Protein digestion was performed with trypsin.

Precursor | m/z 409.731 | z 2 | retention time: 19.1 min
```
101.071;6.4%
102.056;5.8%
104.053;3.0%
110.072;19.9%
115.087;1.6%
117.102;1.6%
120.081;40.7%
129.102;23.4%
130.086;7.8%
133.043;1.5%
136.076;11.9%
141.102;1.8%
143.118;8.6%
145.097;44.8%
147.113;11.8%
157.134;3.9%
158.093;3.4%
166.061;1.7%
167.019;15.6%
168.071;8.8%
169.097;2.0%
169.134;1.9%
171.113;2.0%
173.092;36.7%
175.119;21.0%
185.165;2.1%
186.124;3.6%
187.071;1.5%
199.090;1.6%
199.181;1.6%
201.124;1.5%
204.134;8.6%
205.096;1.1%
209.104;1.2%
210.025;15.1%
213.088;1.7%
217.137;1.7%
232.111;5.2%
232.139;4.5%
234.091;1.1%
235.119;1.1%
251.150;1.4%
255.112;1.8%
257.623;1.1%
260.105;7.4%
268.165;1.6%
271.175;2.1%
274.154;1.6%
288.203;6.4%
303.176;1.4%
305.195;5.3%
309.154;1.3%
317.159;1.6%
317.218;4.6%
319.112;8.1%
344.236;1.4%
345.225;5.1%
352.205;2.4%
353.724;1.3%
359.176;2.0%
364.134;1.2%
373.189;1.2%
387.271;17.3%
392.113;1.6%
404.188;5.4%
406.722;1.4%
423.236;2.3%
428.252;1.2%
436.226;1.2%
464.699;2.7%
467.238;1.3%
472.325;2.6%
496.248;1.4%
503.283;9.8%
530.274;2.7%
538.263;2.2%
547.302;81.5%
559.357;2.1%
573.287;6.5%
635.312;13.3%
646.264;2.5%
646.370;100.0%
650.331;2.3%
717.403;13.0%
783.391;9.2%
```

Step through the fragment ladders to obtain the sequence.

Taking the precursor at m/z 409.731 with its charge of 2+, we get a neutral mass of 817.447 Da.

Starting from water plus a proton (19.018), the y series reads from the C-terminus:
y1 175.119: +156.101 = R
y2 288.203: +113.084 = L/I
y3 387.271: +99.068 = V
y4 547.302: +160.031 = C(+57.02)
y5 646.370: +99.068 = V
y6 717.403: +71.033 = A
Last y ion to MH+: 101.05 = T

The assignment is TAVC(cam)VLR, and calculation gives its mass as 817.448 Da. The ladders do not distinguish L from I.

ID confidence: 99%
Ion assignments: 133.043 Imm-C(cam), 143.118 int. AV-CO, 145.097 a2, 158.093 y1-NH3, 171.113 int. AV, 173.092 b2, 175.119 y1, 232.111 int. VC(cam)-CO, 260.105 int. VC(cam), 271.175 y2-NH3, 274.154 y4^2, 288.203 y2, 359.176 int. VC(cam)V, 373.189 int. C(cam)VL, 387.271 y3, 530.274 y4-NH3, 547.302 y4, 646.370 y5, 717.403 y6